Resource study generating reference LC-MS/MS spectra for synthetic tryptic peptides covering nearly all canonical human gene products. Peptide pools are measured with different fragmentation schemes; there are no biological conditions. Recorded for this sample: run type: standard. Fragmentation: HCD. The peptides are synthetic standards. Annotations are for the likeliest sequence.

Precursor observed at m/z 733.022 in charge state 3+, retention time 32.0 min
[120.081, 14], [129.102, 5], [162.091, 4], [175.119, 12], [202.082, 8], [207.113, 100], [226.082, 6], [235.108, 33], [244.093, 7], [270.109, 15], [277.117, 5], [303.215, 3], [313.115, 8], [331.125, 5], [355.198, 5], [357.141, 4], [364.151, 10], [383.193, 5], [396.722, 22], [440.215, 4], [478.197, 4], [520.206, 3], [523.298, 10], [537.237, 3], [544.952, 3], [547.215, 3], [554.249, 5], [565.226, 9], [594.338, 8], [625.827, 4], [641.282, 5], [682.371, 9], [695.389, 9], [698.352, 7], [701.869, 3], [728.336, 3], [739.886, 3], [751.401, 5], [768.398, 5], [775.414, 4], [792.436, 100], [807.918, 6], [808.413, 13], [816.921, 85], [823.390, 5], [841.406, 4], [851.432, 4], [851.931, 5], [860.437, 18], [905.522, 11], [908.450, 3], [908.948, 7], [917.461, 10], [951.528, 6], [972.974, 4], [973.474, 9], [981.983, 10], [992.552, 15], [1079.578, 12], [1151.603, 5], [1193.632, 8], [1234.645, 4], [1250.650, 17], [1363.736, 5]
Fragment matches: y1 (175.12); y2 (303.22); y4 (523.30); y5 (594.34); y6 (695.39); y7 (792.44); y7^2 (396.72); y8 (905.52); y9 (992.55); y10 (1079.58); y11 (1193.63); y12 (1250.65); y12^2 (625.83); y13 (1363.74); y13^2 (682.37); y14^2 (739.89); y15^2 (768.40); y16^2 (816.92); y17^2 (860.44); y18^2 (917.46); y19^2 (981.98); b2 (235.11); b3 (364.15); b4 (478.20); b5 (565.23); y7-NH3 (775.41); y16-H2O^2 (807.92); y16-NH3^2 (808.41); y17-H2O^2 (851.43); y17-NH3^2 (851.93); y18-H2O^2 (908.45); y18-NH3^2 (908.95); y19-H2O^2 (972.97); y19-NH3^2 (973.47); b5-H2O (547.22); a2 (207.11); internal-NS (202.08); internal-EN-H2O (226.08); internal-EN (244.09); internal-PGD (270.11); internal-FE (277.12); internal-ENS-H2O (313.12); internal-ENS (331.13); internal-SPGD (357.14); internal-PGDL (383.19); internal-PGDLG (440.22); imm. F (120.08)
Peptide candidates:
1) SFENSPGDLGNSSLPTAGYKR	99%
Bonds covered: 18 of 20
Order taken from the database: S1-F2, G18-Y19